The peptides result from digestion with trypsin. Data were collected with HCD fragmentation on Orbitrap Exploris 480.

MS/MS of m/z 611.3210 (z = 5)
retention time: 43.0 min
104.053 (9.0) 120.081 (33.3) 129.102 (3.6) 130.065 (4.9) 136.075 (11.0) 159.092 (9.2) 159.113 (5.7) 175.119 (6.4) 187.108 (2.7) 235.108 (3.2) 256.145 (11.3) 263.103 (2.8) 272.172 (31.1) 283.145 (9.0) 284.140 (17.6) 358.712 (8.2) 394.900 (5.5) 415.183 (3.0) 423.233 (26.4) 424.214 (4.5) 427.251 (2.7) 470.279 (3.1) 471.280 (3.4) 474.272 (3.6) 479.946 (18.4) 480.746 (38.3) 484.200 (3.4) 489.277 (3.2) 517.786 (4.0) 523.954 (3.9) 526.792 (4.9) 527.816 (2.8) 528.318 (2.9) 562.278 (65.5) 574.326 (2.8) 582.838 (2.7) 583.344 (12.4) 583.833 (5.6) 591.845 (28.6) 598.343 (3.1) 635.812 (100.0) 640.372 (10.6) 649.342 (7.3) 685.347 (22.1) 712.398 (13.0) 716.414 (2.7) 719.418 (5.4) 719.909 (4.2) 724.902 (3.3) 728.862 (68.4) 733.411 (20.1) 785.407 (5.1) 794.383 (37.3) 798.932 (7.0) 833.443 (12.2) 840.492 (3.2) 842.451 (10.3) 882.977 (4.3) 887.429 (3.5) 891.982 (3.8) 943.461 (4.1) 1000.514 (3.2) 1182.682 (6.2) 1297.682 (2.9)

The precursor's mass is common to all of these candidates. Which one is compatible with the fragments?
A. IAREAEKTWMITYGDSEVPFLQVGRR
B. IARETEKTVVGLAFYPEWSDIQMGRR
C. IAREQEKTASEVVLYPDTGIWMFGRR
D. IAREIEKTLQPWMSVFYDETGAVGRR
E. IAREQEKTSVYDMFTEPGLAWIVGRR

D; IAREIEKTLQPWMSVFYDETGAVGRR.

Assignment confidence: firm
Ion assignments: y1 (175.119); y7 (716.414); y7(2+) (358.712); y8(2+) (423.233); y9(2+) (480.746); y10(2+) (562.278); y11(2+) (635.812); y11(3+) (424.214); y12(2+) (685.347); y13(2+) (728.862); y14(2+) (794.383); y15(2+) (887.429); b6 (712.398); b7 (840.492); b9(2+) (527.816); b10 (1182.682); b10(2+) (591.845); b10(3+) (394.900); b11(2+) (640.372); b11(3+) (427.251); b12(2+) (733.411); b12(3+) (489.277); b13(2+) (798.932); b14(2+) (842.451); b15(2+) (891.982); y6-NH3 (598.343); y9-NH3 (943.461); b10-H2O(2+) (582.838); b12-NH3(2+) (724.902); b14-H2O(2+) (833.443); b15-H2O(2+) (882.977); SV-CO internal (159.113); SV internal (187.108); PW-CO internal (256.145); PW internal (284.140); PWM internal (415.183); Imm-M (104.053); Imm-F (120.081); Imm-Y (136.075); Imm-W (159.092); b9(2+) M+1 (528.318)